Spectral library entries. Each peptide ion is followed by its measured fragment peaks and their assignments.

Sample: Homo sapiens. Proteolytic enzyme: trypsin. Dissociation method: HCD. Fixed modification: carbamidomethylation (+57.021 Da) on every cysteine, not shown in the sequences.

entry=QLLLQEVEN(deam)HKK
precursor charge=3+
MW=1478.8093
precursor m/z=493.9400
> 129.103 52 <y1-H2O>
> 136.076 32
> 147.113 38 <y1>
> 196.145 29
> 197.129 67
> 199.181 45
> 214.155 46 <a2>
> 215.103 29
> 224.140 26 <b2-H2O>
> 242.150 68 <b2>
> 244.167 26
> 275.208 35 <y2>
> 337.223 52 <b3-H2O>
> 338.206 36 <b3-NH3>
> 355.237 35 <b3>
> 412.267 100 <y3>
> 424.717 32
> 450.308 59 <b4-H2O>
> 481.937 84
> 487.939 27 <precursor-H2O+++>
> 488.276 34 <precursor-H2O+++ iso1>
> 488.747 31
> 489.240 87
> 497.753 57 <y8-H2O++>
> 498.249 53 <y8-NH3++>
> 506.759 27 <y8++>
> 527.295 89 <y4>
> 554.297 66 <y9-H2O++>
> 563.298 60 <y9++>
> 578.370 49 <b5-H2O>
> 610.840 32 <y10-H2O++>
> 619.842 26 <y10++>
> 638.328 74 <y5-H2O>
> 656.336 99 <y5>
> 707.412 76 <b6-H2O>
> 723.381 57
> 755.406 54 <y6>
> 795.450 36
> 866.438 40 <y7-H2O>
> 884.448 57 <y7>
Confidence: highly likely, 90%

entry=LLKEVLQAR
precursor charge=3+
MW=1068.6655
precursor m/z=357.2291
> 101.071 12 <Imm-Q>
> 120.081 10
> 129.102 100
> 130.086 12
> 133.086 11
> 147.113 16
> 158.092 14 <y1-NH3>
> 175.119 50 <y1>
> 185.613 15
> 196.918 63
> 199.180 45 <a2>
> 227.175 11 <b2>
> 242.187 12
> 243.655 12
> 246.156 34 <y2>
> 260.197 14
> 278.198 16
> 301.162 15
> 312.228 10
> 331.209 22
> 334.737 9
> 371.198 20
> 374.214 71 <y3>
> 389.249 9
> 413.742 11 <y7-NH3++>
> 422.255 20 <y7++>
> 444.292 18
> 445.295 19
> 456.291 11
> 470.297 20 <int LKEV>
> 484.291 40
> 486.303 45
> 511.298 21
> 557.389 11
> 558.378 11
> 583.378 21 <b5>
> 586.367 19 <y5>
> 600.407 11
> 625.386 9
> 715.410 38 <y6>
Confidence: almost certain, 99%